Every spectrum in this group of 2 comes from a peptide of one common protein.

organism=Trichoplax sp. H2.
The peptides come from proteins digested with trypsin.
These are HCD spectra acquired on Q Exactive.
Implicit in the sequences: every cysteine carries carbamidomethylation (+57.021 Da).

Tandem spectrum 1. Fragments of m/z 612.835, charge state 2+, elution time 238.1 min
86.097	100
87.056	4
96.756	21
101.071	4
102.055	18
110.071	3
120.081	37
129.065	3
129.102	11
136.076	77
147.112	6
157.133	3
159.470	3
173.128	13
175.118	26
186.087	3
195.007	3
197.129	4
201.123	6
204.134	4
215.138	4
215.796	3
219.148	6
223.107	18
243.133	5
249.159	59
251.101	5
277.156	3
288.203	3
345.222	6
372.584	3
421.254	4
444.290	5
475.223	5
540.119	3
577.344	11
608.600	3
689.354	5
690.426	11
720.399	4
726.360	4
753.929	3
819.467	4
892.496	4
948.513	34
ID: YIEELGVFVR
Est. probability: 0.99
Alternative assignments: none
Fragment annotation:
  86.097 imm. L/I
  102.055 imm. E
  120.081 imm. F
  136.076 imm. Y
  175.118 y1
  215.138 internal IE-CO
  243.133 internal IE
  249.159 a2
  277.156 b2
  421.254 y3
  577.344 y5
  690.426 y6
  819.467 y7
  948.513 y8

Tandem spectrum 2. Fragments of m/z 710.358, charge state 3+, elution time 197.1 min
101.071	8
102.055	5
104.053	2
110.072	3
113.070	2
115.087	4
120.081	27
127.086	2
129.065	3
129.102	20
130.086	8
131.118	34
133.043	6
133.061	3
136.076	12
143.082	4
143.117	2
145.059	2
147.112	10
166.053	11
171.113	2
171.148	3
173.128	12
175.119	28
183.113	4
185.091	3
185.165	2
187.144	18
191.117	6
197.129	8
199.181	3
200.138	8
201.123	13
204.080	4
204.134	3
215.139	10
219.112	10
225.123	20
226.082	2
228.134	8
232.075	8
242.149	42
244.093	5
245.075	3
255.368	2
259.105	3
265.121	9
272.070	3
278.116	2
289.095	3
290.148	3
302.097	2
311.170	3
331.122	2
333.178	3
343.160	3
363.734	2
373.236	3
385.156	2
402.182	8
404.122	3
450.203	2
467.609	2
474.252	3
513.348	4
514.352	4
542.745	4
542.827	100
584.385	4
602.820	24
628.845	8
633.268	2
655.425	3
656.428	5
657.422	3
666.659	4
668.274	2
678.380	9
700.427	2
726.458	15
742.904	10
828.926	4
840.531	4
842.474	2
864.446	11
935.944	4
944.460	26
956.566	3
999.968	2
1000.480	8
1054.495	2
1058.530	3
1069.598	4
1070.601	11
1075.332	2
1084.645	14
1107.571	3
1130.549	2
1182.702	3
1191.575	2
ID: LQCAGDEVGDPLEISTLRR
Est. probability: 0.99
Alternative assignments: none
Fragment annotation:
  101.071 imm. Q
  102.055 imm. E
  133.043 imm. C(cam)
  175.119 y1
  225.123 b2-NH3
  242.149 b2
  244.093 internal AGD
  289.095 internal CAG
  302.097 internal GDE
  373.236 y6^2
  385.156 b3-NH3
  402.182 b3
  404.122 internal CAGD
  542.827 y9^2
  628.845 y11^2
  678.380 y12^2
  742.904 y13^2
  828.926 y15^2
  864.446 y16^2
  935.944 y17-NH3^2
  944.460 y17^2
  999.968 y18-NH3^2
  1084.645 y9
Another precursor seems to contribute: LSDQSGNIEINDIAAAPLKR, 3+, precursor 709.05. Ions: b2 201.123, y4 513.348, y5 584.385, y6 655.425, y7 726.458

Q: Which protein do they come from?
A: Cytosol aminopeptidase domain-containing protein (TRIADDRAFT_64124, B3S3I0, Trichoplax adhaerens).

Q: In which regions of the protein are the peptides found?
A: YIEELGVFVR (147-156), LQCAGDEVGDPLEISTLRR (378-396).

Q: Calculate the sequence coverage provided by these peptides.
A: Sequence coverage is 6% (29 of 486 residues).